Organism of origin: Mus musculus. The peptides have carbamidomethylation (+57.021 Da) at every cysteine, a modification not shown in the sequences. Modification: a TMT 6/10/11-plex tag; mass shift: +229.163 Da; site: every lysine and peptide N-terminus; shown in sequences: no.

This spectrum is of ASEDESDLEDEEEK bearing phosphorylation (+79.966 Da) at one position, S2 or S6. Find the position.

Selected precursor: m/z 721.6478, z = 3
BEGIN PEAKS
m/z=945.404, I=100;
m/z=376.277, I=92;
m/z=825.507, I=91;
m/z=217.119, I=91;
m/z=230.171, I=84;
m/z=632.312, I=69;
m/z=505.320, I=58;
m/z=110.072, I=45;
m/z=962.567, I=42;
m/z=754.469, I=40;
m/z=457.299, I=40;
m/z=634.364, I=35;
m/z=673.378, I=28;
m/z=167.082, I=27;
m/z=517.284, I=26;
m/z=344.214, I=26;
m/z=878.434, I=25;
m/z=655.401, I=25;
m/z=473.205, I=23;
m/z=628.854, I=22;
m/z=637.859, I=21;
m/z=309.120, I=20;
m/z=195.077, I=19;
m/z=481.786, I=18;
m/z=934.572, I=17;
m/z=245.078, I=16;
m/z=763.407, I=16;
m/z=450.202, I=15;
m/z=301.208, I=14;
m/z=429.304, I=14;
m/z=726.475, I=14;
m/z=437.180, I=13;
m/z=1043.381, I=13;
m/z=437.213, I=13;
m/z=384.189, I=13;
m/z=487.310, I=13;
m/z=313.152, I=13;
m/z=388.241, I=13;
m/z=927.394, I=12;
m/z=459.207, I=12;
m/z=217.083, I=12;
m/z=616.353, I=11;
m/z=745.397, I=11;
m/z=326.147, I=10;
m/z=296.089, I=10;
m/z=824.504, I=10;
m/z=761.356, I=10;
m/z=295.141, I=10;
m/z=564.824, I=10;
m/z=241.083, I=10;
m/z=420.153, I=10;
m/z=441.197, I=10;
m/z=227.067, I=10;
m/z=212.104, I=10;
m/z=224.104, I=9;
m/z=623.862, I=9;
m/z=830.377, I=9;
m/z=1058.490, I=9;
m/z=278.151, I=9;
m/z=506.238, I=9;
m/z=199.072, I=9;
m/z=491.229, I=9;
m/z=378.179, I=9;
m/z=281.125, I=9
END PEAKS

Take b2 at 388.241, b3 at 517.284 and b4 at 632.312: this evidence fits S6 and not S2. The location is S6: ASEDES(ph)DLEDEEEK.

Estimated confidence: 0.99
Ion assignments:
mz,ion
230.171,intact tag
301.208,b1
376.277,y1
388.241,b2
487.310,y2-H2O
505.320,y2
517.284,b3
616.353,y3-H2O
632.312,b4
634.364,y3
745.397,y4-H2O
761.356,b5
763.407,y4
830.377,b6-H3PO4
878.434,y5
945.404,b7-H3PO4
1043.381,b7
1058.490,b8-H3PO4